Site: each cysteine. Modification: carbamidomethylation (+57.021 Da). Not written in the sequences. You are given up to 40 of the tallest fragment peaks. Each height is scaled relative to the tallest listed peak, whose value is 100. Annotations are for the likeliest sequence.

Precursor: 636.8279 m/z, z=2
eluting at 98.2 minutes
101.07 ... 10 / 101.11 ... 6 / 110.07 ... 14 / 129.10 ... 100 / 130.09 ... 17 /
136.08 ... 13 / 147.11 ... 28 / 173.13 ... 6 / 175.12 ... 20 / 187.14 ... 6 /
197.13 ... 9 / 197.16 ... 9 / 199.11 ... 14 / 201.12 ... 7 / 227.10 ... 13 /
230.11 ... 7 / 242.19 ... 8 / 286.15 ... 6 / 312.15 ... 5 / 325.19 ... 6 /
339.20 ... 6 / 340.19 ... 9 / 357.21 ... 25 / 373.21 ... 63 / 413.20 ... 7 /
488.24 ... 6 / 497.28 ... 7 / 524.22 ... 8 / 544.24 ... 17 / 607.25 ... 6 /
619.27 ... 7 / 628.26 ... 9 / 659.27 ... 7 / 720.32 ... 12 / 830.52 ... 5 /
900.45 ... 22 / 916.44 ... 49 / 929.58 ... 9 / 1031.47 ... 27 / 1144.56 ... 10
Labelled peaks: 147.11 is y1 +K, 373.21 is y3 +PE, 488.24 is y4 +D, 720.32 is y6 +TM, 916.44 is y8 +PV, 1031.47 is y9 +D, 1144.56 is y10 +I, 242.19 is b2 +KI, 357.21 is b3 +D, 900.45 is b8, 129.10 is y1-H2O, 130.09 is y1-NH3, 339.20 is b3-H2O, 340.19 is b3-NH3, 101.11 is a1, 173.13 is internal VT-CO, 197.13 is internal PV, 199.11 is internal PE-CO, 201.12 is internal VT, 227.10 is internal PE, 312.15 is internal DPV, 544.24 is internal PVTMD
Leading candidate: KIDPVTMDPEK
Confidence: very high
Mass error: -1.5 ppm
Explained intensity: 74%
Taxon: Homo sapiens
Measured neutral mass: 1271.641 Da
Order not shown by the fragments: P4-V5, T6-M7, P9-E10

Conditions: Sample organism: Homo sapiens. Conditions of this sample: material: ejaculated spermatozoa. Enzymatic digestion was performed using trypsin. How were the ions fragmented? By HCD.